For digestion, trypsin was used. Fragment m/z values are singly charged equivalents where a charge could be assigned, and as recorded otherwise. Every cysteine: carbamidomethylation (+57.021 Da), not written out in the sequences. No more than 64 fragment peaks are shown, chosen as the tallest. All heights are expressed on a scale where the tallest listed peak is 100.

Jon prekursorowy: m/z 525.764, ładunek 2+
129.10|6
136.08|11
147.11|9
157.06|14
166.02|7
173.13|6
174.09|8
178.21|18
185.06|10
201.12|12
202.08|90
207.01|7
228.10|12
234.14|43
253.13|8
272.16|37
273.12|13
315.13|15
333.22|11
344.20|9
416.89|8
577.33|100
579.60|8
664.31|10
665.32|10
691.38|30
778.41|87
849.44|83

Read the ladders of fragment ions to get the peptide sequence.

Precursor neutral mass is 1049.513 Da (m/z 525.764, charge state 2+).

y ions read from the C-terminal end; the starting point is water plus a proton (19.018):
y1 147.11: +128.09 = K
y2 234.14: +87.03 = S
y3 333.22: +99.08 = V
y5 577.33: +244.11 = tentatively F + P, or L/I + M, order unknown
y6 691.38: +114.05 = N
y7 778.41: +87.03 = S
y8 849.44: +71.03 = A
Beyond the last y ion, up to the whole peptide (MH+): 201.08 = tentatively N + S, order unknown

Starting from a proton (1.007), the b series reads from the N-terminus:
b2 202.08: +201.07 = tentatively N + S, order unknown
b3 273.12: +71.04 = A

Reading, N- to C-terminus: <gap 201.07>ASN<gap 244.11>VSK (unresolved stretches are given as masses).

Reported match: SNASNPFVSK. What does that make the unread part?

Gap 201.07 -> SN (201.075)
Gap 244.11 -> PF (244.121)
Whole peptide: calculated 1049.514 Da, measured 1049.513.

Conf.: confident, 99%
Peak identities:
y1: 147.11
y2: 234.14
y3: 333.22
y5: 577.33
y6: 691.38
y7: 778.41
y8: 849.44
b2: 202.08
b3: 273.12
y1-H2O: 129.10
b2-NH3: 185.06
a2: 174.09
int(PFV): 344.20